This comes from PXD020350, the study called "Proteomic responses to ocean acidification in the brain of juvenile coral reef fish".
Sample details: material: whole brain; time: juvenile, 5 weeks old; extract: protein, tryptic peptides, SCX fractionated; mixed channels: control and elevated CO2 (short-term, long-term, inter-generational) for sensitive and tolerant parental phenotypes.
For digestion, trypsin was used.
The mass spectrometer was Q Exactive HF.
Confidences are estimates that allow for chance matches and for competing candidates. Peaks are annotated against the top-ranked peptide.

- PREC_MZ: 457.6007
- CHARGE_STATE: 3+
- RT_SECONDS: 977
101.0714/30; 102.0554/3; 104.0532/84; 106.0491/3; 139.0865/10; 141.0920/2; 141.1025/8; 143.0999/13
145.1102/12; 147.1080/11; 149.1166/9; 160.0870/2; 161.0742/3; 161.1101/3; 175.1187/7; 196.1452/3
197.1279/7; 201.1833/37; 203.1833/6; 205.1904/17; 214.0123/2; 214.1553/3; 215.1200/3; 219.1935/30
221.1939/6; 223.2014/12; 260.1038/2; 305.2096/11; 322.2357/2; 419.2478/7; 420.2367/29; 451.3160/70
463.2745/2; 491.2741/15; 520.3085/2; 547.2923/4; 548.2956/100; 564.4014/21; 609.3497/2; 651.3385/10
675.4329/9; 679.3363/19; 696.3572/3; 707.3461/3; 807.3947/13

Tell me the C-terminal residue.
The residue is lysine (K).

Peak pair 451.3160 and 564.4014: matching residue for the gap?
The gap is 113.0854, which matches leucine or isoleucine (L/I), residue mass 113.0841.

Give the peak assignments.
451.3160,y1
564.4014,y2
420.2367,b1
491.2741,b2
548.2956,b3
679.3363,b4
807.3947,b5
675.4329,y3-17
463.2745,a2
651.3385,a4
260.1038,int(MQ)
101.0714,Imm-Q
104.0532,Imm-M
305.2096,intact tag

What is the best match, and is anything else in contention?
[+304.2054]-DAGMQLK[+304.2054]
Confidence: 99%

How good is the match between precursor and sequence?
m/z calculated: 457.6022. Resulting error: -3.4 ppm.